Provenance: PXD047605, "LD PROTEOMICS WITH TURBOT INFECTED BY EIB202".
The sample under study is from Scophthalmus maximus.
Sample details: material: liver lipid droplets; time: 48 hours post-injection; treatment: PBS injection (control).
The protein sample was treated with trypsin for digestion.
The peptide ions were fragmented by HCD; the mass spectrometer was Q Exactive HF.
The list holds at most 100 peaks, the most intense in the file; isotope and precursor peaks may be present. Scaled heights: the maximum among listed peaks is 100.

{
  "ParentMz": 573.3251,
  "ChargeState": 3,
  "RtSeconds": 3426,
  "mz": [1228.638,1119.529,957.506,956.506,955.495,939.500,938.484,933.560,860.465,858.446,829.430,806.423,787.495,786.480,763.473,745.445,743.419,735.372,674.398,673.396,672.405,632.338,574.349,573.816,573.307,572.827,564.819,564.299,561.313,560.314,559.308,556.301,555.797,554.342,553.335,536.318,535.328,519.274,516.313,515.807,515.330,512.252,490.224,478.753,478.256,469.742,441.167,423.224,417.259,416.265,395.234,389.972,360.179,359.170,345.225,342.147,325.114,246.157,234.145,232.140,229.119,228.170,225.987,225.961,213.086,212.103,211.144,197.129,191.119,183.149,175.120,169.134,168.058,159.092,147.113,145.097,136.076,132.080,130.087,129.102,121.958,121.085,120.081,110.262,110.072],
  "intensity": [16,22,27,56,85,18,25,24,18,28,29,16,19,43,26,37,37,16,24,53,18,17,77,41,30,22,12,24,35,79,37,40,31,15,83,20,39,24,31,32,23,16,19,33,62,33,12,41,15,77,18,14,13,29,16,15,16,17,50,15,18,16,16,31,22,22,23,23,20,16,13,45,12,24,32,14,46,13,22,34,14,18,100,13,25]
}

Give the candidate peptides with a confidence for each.
QPTIIPIPDNNVAIGR
Certainty: high
Also possible: none

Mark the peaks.
175.120 is y1 | 232.140 is y2 | 345.225 is y3 | 416.265 is y4 | 515.330 is y5 | 743.419 is y7 | 858.446 is y8 | 955.495 is y9 | 478.256 is y9 2+ | 553.335 is b5 | 763.473 is b7 | 938.484 is y9-NH3 | 469.742 is y9-NH3 2+ | 423.224 is b4-NH3 | 535.328 is b5-H2O | 536.318 is b5-NH3 | 478.753 is y9 2+ 13C | 554.342 is b5 13C | 956.506 is y9 13C | 957.506 is y9 13C2

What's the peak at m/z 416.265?
At m/z 416.265: y4, corresponding to the last 4 residues (AIGR), charge 1+.